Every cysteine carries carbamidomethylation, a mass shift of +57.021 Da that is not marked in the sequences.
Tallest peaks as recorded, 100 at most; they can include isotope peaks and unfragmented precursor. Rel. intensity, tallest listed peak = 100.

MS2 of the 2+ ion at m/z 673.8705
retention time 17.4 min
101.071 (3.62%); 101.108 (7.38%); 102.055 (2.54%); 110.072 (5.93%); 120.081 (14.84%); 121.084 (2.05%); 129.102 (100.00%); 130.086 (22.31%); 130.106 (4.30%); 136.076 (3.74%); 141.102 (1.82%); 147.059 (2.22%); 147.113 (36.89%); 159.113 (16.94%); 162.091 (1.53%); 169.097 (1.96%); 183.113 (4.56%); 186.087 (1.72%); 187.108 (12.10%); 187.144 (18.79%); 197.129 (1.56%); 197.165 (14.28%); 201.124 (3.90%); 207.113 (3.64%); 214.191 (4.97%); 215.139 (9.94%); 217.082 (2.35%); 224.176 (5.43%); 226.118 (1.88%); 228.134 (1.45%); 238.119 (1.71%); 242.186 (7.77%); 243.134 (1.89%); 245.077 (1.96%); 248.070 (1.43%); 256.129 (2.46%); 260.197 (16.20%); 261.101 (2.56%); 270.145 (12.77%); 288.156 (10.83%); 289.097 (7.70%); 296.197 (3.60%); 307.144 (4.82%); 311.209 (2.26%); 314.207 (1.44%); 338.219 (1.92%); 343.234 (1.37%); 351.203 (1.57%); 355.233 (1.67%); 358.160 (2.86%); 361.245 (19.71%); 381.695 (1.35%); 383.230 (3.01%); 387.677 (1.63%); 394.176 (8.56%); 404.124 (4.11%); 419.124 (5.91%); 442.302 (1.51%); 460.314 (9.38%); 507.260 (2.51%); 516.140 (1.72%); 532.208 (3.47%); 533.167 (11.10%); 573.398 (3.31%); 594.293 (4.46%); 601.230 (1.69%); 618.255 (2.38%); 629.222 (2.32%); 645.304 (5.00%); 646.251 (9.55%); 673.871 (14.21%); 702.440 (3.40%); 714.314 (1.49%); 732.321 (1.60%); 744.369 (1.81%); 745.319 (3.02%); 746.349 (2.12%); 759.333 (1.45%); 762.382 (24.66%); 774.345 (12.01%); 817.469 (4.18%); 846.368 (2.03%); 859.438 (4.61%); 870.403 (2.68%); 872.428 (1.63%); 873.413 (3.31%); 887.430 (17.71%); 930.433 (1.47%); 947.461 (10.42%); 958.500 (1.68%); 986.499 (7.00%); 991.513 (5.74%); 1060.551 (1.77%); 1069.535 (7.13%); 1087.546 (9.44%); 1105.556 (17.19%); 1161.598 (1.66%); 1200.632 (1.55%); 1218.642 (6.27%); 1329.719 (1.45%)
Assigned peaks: 147.113 is y1, 260.197 is y2, 361.245 is y3, 460.314 is y4, 573.398 is y5, 1218.642 is y11, 774.345 is b7, 387.677 is b7²⁺, 887.430 is b8, 986.499 is b9, 1087.546 is b10, 1200.632 is b11, 129.102 is y1-H2O, 130.086 is y1-NH3, 242.186 is y2-H2O, 343.234 is y3-H2O, 442.302 is y4-H2O, 870.403 is b8-NH3, 1069.535 is b10-H2O, 101.108 is a1, 746.349 is a7, 859.438 is a8, 958.500 is a9, 673.871 is prec²⁺, 296.197 is int(IVT-H2O), 314.207 is int(IVT), 101.071 is imm(Q), 130.106 is y1-H2O 13C
Best candidate: KQTGM[Oxidation]DPIVTLK - confident, 99%
Molecular formula: C58H103N15O19S; Calculated mass: 1345.7275 Da; Precursor mass error: -0.8 ppm; Share of listed intensity explained: 48%; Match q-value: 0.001

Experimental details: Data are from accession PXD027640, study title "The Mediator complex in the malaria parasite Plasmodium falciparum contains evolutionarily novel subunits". This sample is of Plasmodium falciparum 3D7 origin. The study asks whether Plasmodium falciparum has a Mediator complex. It identifies interaction partners of the conserved Mediator subunit PfMed31 by co-immunoprecipitation of HA-tagged PfMed31 from parasites, followed by mass spectrometry. Only one pull-down run is deposited. Sample details: strain: 3D7; genotype: PfMed31 HA-tagged; treatment: bait: PfMed31-HA. The proteins underwent trypsin digestion. Instrument: Q Exactive.